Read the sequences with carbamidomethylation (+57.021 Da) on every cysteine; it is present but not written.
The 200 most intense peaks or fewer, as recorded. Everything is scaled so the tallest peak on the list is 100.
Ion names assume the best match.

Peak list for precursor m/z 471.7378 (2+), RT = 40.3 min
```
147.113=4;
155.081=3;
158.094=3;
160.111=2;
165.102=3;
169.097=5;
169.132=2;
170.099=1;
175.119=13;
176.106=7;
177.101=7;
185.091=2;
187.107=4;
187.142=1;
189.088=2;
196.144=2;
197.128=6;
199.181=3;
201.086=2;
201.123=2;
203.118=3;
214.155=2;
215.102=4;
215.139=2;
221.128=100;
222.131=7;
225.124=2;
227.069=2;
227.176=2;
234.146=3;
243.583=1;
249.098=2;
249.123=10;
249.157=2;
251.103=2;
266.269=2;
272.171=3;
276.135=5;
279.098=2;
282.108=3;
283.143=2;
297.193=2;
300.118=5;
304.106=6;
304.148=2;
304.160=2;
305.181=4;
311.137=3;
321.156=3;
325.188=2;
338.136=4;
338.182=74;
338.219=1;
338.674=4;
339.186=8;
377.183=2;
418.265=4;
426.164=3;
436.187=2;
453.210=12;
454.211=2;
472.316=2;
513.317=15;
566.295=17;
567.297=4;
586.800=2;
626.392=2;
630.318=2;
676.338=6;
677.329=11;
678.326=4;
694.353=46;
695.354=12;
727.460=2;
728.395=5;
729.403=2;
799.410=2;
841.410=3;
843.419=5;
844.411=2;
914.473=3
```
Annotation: y1 175.119 | y2 338.182 | y3 453.210 | y4 566.295 | y5 694.353 | b2 249.123 | b3 377.183 | y1-NH3 158.094 | y2-NH3 321.156 | y3-NH3 436.187 | y5-H2O 676.338 | y5-NH3 677.329 | y5-H2O 2+ 338.674 | a2 221.128 | int(DY-CO) 251.103 | int(FQ) 276.135 | int(DY) 279.098 | a2 isotope 222.131 | y2 isotope 339.186 | y3 isotope 454.211 | y4 isotope 567.297 | y5-NH3 isotope 678.326 | y5 isotope 695.354
Proposed sequence: TFQIDYR (99%)
Mods: none
Precursor error: +0.4 ppm
Backbone bonds with an ion: 5 of 6
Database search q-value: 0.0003
Protein: Beta-galactosidase (GLB1, Q58D55)
Position in protein: 30-36
Taxon: Bos taurus
Stretches of unproven order: T1-F2

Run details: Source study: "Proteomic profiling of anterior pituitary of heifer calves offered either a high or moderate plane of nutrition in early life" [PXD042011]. Material from Bos taurus was analysed. Frozen pituitary tissue was bead-homogenised and the protein extracted, then digested with the PreOmics iST kit. Label-free LC-MS/MS used an M-Class UPLC coupled to a Q Exactive HF-X in random order. Proteins were quantified with MaxQuant. Sample conditions: material: anterior pituitary; time: 21 weeks of age. The sample was digested using trypsin. Peptide fragmentation: HCD.